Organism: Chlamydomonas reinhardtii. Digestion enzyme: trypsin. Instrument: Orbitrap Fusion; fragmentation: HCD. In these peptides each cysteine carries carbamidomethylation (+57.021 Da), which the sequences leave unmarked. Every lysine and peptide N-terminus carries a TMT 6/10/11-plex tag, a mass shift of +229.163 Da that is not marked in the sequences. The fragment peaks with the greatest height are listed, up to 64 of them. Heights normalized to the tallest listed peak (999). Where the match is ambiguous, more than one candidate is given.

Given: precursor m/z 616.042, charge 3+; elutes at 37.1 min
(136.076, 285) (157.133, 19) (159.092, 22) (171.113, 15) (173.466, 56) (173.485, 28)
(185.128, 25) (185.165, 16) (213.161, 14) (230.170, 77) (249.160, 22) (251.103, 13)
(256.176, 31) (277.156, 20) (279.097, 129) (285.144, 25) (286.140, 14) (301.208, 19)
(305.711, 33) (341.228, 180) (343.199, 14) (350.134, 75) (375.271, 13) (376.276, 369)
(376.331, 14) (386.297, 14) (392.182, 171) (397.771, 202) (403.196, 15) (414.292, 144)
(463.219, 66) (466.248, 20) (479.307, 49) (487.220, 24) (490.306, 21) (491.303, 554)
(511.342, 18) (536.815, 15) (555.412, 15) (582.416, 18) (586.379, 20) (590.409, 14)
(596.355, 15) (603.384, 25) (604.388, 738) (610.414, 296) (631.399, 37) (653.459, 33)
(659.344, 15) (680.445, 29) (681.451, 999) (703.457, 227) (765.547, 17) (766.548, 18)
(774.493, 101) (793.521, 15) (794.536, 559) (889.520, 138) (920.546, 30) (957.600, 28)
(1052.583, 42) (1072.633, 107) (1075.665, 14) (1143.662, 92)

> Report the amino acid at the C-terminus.
Lysine, symbol K.

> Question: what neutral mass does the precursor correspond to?
Subtract 1.00728 from the m/z and multiply the result by 3: 1845.104 Da.

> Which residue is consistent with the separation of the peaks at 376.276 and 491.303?
The spacing of 115.027 matches aspartate (D), whose residue mass is 115.027.

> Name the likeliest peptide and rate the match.
ALPVALYDAVLDK (0.99)

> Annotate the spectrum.
Y immonium = 136.076, internal-AL-CO = 157.133, internal-VA = 171.113, internal-AL = 185.128, internal-VL-CO = 185.165, internal-VL = 213.161, whole tag = 230.170, internal-LY-CO = 249.160, internal-YD-CO = 251.103, internal-LY = 277.156, internal-YD = 279.097, internal-DAV = 286.140, b1 = 301.208, internal-YDA = 350.134, y1 = 376.276, a2 = 386.297, internal-LYD = 392.182, b2 = 414.292, internal-ALYD = 463.219, y2 = 491.303, b3 = 511.342, a4 = 582.416, y3-H2O = 586.379, y3 = 604.388, b4 = 610.414, a5 = 653.459, internal-PVALYD = 659.344, b5 = 681.451, y4 = 703.457, y5 = 774.493, b6 = 794.536, y6 = 889.520, b7 = 957.600, y7 = 1052.583, b8 = 1072.633, b9 = 1143.662

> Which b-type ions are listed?
b1, b2, b3, b4, b5, b6, b7, b8 and b9.

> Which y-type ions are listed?
y1, y2, y3, y4, y5, y6 and y7.